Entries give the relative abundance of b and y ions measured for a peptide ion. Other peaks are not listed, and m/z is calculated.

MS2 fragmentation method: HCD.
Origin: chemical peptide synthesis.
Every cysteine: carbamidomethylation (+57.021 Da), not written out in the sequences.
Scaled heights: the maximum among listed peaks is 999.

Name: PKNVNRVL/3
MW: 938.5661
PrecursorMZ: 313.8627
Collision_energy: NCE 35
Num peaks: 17
113.581 10 b2++
132.102 260 y1+
170.603 30 b3++
226.155 490 b2+
231.170 70 y2+
277.158 20 b5++
340.198 480 b3+
355.209 200 b6++
387.271 679 y3+
404.743 10 b7++
421.764 20 y7++
439.266 60 b4+
501.314 999 y4+
553.309 40 b5+
600.383 200 y5+
709.410 20 b6+
714.426 290 y6+

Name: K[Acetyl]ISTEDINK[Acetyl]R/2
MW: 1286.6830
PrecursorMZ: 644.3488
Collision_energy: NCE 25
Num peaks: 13
175.119 20 y1+
284.197 300 b2+
345.224 20 y2+
371.229 90 b3+
459.267 80 y3+
572.352 50 y4+
601.319 20 b5+
687.378 110 y5+
716.346 30 b6+
816.421 90 y6+
917.469 130 y7+
1004.501 999 y8+
1117.585 50 y9+

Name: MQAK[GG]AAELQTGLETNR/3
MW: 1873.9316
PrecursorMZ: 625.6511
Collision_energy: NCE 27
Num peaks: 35
175.119 40 y1+
260.106 290 b2+
289.162 30 y2+
316.672 20 y5++
331.143 90 b3+
358.181 10 b6++
390.210 180 y3+
395.706 60 y7++
422.703 60 b7++
459.736 30 y8++
479.245 120 b8++
516.278 30 y9++
519.252 370 y4+
543.274 60 b9++
573.281 70 b4+
593.798 60 b10++
616.318 50 y11++
622.309 20 b11++
632.336 220 y5+
644.318 70 b5+
689.358 809 y6+
715.356 70 b6+
743.372 20 b13++
772.905 70 y13++
790.405 999 y7+
808.424 180 y14++
844.398 210 b7+
872.453 20 y15++
918.464 300 y8+
957.482 140 b8+
1031.548 80 y9+
1085.541 30 b9+
1160.591 40 y10+
1231.628 40 y11+
1302.665 50 y12+

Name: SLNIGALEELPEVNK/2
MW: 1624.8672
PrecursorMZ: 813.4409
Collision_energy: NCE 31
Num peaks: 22
147.113 30 y1+
201.123 260 b2+
261.156 190 y2+
315.166 609 b3+
360.224 130 y3+
428.250 80 b4+
485.272 50 b5+
489.267 30 y4+
556.309 90 b6+
586.320 999 y5+
669.393 30 b7+
699.404 210 y6+
798.436 20 b8+
828.446 180 y7+
927.478 20 b9+
957.489 320 y8+
1040.562 20 b10+
1070.573 300 y9+
1141.610 170 y10+
1198.631 739 y11+
1311.715 100 y12+
1425.758 30 y13+

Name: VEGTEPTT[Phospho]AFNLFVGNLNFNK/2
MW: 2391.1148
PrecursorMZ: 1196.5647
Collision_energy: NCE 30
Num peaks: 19
147.113 70 y1+
229.118 150 b2+
261.156 210 y2+
286.140 50 b3+
387.187 100 b4+
408.224 160 y3+
516.230 240 b5+
522.267 280 y4+
635.351 160 y5+
714.330 70 b7+
749.394 120 y6+
806.416 999 y7+
905.484 480 y8+
938.953 280 y16++
1052.552 589 y9+
1165.636 250 y10+
1279.679 320 y11+
1426.748 260 y12+
1497.785 100 y13+

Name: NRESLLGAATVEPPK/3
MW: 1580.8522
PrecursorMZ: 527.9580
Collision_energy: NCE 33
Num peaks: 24
147.113 143 y1+
171.113 39 y3++
244.166 182 y2+
271.151 26 b2+
335.692 26 y6++
341.218 999 y3+
371.211 13 y7++
385.711 52 b7++
421.230 65 b8++
456.749 13 b9++
470.261 169 y4+
487.226 130 b4+
507.272 39 b10++
569.329 169 y5+
600.310 726 b5+
621.328 26 b12++
670.377 311 y6+
713.394 195 b6+
741.414 234 y7+
770.416 415 b7+
812.451 52 y8+
841.453 221 b8+
869.473 234 y9+
912.490 78 b9+

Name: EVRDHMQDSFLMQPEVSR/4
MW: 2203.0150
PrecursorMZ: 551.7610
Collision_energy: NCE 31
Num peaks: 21
175.119 50 y1+
262.151 40 y2+
294.161 230 y5++
361.219 130 y3+
448.706 50 b7++
490.262 120 y4+
500.246 20 b4+
506.219 140 b8++
549.735 420 b9++
587.315 999 y5+
615.275 120 b15+++
623.269 410 b10++
637.305 50 b5+
679.812 270 b11++
715.373 60 y6+
745.332 20 b12++
768.346 50 b6+
846.414 70 y7+
896.404 20 b7+
1098.463 20 b9+
1245.532 20 b10+

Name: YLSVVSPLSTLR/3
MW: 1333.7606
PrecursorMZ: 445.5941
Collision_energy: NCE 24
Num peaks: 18
175.119 60 y1+
277.155 480 b2+
288.203 20 y2+
343.713 999 y6++
364.187 100 b3+
387.229 220 y7++
389.251 40 y3+
436.764 30 y8++
463.255 100 b4+
476.283 430 y4+
486.298 120 y9++
529.814 70 y10++
562.324 150 b5+
589.367 260 y5+
649.356 60 b6+
686.420 749 y6+
773.452 440 y7+
872.520 220 y8+

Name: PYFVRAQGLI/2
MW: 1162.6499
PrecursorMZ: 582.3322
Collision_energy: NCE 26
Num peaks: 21
132.102 130 y1+
245.186 60 y2+
261.123 470 b2+
302.207 30 y3+
408.192 140 b3+
430.266 10 y4+
431.732 130 b7++
460.243 290 b8++
501.303 10 y5+
507.260 40 b4+
516.785 380 b9++
533.806 20 y9++
657.404 130 y6+
663.361 60 b5+
734.398 40 b6+
756.473 220 y7+
862.457 130 b7+
903.541 999 y8+
919.478 250 b8+
1032.562 220 b9+
1066.604 390 y9+

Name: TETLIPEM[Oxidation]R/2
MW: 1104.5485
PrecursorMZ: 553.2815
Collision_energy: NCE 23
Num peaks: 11
175.119 20 y1+
231.098 230 b2+
322.154 20 y2+
332.145 130 b3+
438.236 30 y7++
445.229 170 b4+
548.250 999 y4+
558.313 190 b5+
661.334 220 y5+
774.418 130 y6+
875.466 310 y7+

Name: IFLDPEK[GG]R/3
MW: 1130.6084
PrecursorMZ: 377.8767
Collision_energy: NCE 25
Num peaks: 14
175.119 40 y1+
261.160 350 b2+
322.180 999 y4++
374.244 20 b3+
379.693 90 y5++
417.257 150 y2+
436.235 50 y6++
489.271 80 b4+
509.769 50 y7++
546.299 100 y3+
586.324 110 b5+
643.352 579 y4+
758.379 270 y5+
871.463 20 y6+

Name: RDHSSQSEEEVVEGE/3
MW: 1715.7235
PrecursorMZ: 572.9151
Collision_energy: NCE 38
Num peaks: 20
148.060 450 y1+
205.082 450 y2+
272.135 70 b2+
334.124 40 y3+
356.162 80 b6++
399.678 110 b7++
409.194 80 b3+
433.193 10 y4+
464.199 340 b8++
496.226 70 b4+
528.721 739 b9++
583.258 70 b5+
593.242 999 b10++
642.776 80 b11++
711.317 170 b6+
798.349 70 b7+
927.391 120 b8+
1056.434 110 b9+
1185.477 240 b10+
1284.545 40 b11+

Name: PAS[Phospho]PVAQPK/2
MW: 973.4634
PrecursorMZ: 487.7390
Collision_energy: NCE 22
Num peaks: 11
169.097 250 b2+
244.166 529 y2+
336.096 929 b3+
372.224 100 y3+
443.261 140 y4+
532.217 90 b5+
603.254 80 b6+
639.382 999 y6+
731.312 200 b7+
806.381 270 y7+
877.418 230 y8+

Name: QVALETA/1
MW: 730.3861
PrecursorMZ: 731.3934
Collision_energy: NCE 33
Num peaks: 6
191.103 220 y2+
228.134 709 b2+
299.171 999 b3+
320.145 130 y3+
412.255 230 b4+
541.298 90 b5+